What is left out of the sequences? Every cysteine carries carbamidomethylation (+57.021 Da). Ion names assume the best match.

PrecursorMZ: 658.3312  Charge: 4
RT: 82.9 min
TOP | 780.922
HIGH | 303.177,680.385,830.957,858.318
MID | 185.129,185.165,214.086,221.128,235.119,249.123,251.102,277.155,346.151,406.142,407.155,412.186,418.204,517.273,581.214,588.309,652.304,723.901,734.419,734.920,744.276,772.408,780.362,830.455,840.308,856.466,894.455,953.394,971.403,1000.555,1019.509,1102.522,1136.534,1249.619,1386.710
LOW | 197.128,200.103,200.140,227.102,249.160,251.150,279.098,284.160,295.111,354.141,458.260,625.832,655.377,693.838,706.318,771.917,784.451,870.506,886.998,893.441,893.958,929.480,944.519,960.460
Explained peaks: 235.119 -> b2 | 346.151 -> b3-H2O | 581.214 -> b5 | 680.385 -> y11^2 | 723.901 -> y12^2 | 744.276 -> b6 | 771.917 -> y13-H2O^2 | 772.408 -> y13-NH3^2 | 780.922 -> y13^2 | 830.455 -> y14^2 | 830.957 -> y14^2+i | 840.308 -> b7-H2O | 856.466 -> y7 | 858.318 -> b7 | 886.998 -> y15^2 | 953.394 -> b8-H2O | 971.403 -> b8
Peptide candidates:
- HPECGYNLVNSPHLRPAWVLDR, 90%
Theoretical neutral mass: 2629.2972 Da
Precursor mass error: -0.6 ppm
Bond coverage: 9 of 21
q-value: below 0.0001
Protein's organism: Dicentrarchus labrax
Measured neutral mass: 2629.296 Da
Residues whose order the peaks leave open: H1-P2, E3-G5, P12-R15, P16-R22
Probably mixed in: LASTLVHLGEYQAAVDGAR, 3+, precursor 657.68. Ions: 185.129 -> b2 | 303.177 -> y3 | 418.204 -> y4 | 517.273 -> y5 | 588.309 -> y6 | 1136.534 -> y11 | 1249.619 -> y12

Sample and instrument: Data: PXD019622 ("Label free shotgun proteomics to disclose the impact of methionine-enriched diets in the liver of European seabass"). The sample is from Dicentrarchus labrax. Experimental condition: material: liver; time: 85 days of feeding. Enzyme used for proteolysis: trypsin. Mass spectrometer used: Q Exactive.